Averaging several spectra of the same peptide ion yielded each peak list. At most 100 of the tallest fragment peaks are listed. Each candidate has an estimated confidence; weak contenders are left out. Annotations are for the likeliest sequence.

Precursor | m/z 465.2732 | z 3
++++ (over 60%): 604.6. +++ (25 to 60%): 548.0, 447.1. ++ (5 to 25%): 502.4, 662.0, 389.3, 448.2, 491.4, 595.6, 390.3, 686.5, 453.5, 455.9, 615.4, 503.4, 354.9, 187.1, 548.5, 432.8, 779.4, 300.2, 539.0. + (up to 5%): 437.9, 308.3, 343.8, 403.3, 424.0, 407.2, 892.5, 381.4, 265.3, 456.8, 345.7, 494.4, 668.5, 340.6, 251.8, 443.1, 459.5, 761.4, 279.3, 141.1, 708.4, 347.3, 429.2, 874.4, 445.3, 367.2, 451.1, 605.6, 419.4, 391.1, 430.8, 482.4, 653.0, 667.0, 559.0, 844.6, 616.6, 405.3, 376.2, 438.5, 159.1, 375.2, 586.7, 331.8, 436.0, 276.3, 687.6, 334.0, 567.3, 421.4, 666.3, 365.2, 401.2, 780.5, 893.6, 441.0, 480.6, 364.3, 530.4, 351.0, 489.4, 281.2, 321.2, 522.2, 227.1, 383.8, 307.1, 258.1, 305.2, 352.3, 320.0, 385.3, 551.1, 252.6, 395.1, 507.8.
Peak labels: 389.3 y3+ +LEK | 502.4 y4+ +L | 615.4 y5+ +I | 686.5 y6+ +A | 343.8 y6++ | 844.6 y8+ +SA | 491.4 y9++ +H | 548.0 y10++ +L | 604.6 y11++ +L | 662.0 y12++ +D | 187.1 b2+ +AD | 300.2 b3+ +L | 708.4 b7+ | 779.4 b8+ +A | 892.5 b9+ +I | 447.1 b9++ | 595.6 y11-H2O++ | 761.4 b8-H2O+ | 159.1 a2+ | 616.6 y5+ 13C | 687.6 y6+ 13C | 780.5 b8+ 13C | 893.6 b9+ 13C
Assignment: ADLLHSAAILLEK
Confidence in the match: very high, 99%
Mods: none; Molecular formula: C63H108N16O19; Theoretical neutral mass: 1392.7977 Da; Bonds covered: 9 of 12; Protein match: Pre-mRNA-splicing factor brr2 (brr2, Q9UT24); Residues: 992-1004

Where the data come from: Sample source (organism): Schizosaccharomyces pombe. Fragmentation = CID. The fragment scans are low resolution (about ±0.5 m/z).